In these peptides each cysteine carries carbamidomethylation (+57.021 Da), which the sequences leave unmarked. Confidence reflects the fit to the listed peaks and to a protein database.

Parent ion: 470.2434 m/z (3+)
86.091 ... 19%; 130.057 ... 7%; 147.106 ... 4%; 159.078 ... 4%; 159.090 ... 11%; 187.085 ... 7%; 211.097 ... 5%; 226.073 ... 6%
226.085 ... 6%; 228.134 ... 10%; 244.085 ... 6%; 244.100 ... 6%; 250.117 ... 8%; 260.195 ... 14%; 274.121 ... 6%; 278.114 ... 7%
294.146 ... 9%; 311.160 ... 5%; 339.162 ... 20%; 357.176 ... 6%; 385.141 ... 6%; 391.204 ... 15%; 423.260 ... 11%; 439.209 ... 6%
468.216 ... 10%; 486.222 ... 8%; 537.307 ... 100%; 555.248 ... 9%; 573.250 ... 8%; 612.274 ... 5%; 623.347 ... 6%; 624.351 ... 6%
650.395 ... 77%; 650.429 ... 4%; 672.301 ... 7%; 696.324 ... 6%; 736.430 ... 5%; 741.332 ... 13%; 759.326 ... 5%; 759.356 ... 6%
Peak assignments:
ion	m/z
y2 +LK	260.195
y3 +Y	423.260
y4 +N	537.307
y5 +L	650.395
b3 +ENL	357.176
b4 +E	486.222
b5 +S	573.250
b6 +W	759.326
b2-H2O	226.085
b3-H2O	339.162
b4-H2O	468.216
b5-H2O	555.248
b6-H2O	741.332
int NL	228.134
int NY-CO	250.117
int SW	274.121
int NY	278.114
imm W	159.090
What it could be:
  ENLESWLNYLK (0.99)
Mods: none
Formula: C65H97N15O20
Calculated monoisotopic mass: 1407.7034 Da
Precursor error: +3.5 ppm
Cleavages seen: 7 of 10
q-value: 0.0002
Protein: Guanine nucleotide-binding protein-like 3 (GNL3, Q9BVP2)
Protein's organism: Homo sapiens
Observed mass: 1407.708 Da
Residues whose order the peaks leave open: E1-L3, L10-K11

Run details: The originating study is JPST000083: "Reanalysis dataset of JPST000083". The origin of the sample is Homo sapiens. Deep proteome profiling of a human induced pluripotent stem cell line by single-shot LC-MS/MS on a two-meter monolithic silica C18 capillary column without prefractionation. there are no experimental groups. Recorded for this sample: strain: 414C2 induced pluripotent stem cell line; material: cells. Enzymatic digestion was performed using trypsin. The instrument used was TripleTOF 5600.